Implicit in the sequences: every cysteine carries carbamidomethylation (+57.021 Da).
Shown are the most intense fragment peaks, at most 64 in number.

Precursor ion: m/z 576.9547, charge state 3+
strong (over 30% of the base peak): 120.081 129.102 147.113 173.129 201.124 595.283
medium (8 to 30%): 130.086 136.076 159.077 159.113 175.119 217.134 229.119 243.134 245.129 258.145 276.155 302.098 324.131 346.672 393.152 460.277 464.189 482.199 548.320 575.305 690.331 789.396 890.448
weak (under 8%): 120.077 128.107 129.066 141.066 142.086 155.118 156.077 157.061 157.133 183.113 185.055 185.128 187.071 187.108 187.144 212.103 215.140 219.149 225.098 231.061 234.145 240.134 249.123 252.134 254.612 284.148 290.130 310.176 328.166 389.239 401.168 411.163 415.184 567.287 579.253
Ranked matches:
1. ADHSALPFTVDDALEK [almost certain, 99%]
PTMs: none
Mass error: +3.3 ppm
Matched intensity: 81%
Protein match: Agglutination protein (DYL72_14655, A0A191W3K1)
Residues: 223-238
Neutral mass: 1727.842 Da
Residues the ladder does not order: A1-D2
Ions assigned: [(147.113, "y1"), (276.155, "y2"), (389.239, "y3"), (460.277, "y4"), (575.305, "y5"), (690.331, "y6"), (789.396, "y7"), (890.448, "y8"), (187.071, "b2"), (324.131, "b3"), (411.163, "b4"), (482.199, "b5"), (595.283, "b6"), (346.672, "b7^2"), (129.102, "y1-H2O"), (130.086, "y1-NH3"), (258.145, "y2-H2O"), (393.152, "b4-H2O"), (464.189, "b5-H2O"), (159.077, "a2"), (567.287, "a6"), (157.133, "AL-CO internal"), (173.129, "TV-CO internal"), (183.113, "TV-H2O internal"), (185.128, "AL internal"), (201.124, "TV internal"), (215.140, "LE-CO internal"), (217.134, "PF-CO internal"), (225.098, "HS internal"), (231.061, "DD internal"), (243.134, "LE internal"), (245.129, "PF internal"), (249.123, "FT internal"), (302.098, "DDA internal"), (401.168, "VDDA internal"), (415.184, "DDAL internal"), (120.081, "imm. F")]

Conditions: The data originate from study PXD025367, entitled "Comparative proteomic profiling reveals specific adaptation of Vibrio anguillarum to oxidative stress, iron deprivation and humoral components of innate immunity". Species: Vibrio anguillarum. Enzyme used for proteolysis: trypsin. Spectra were acquired by HCD fragmentation; the instrument was Q Exactive.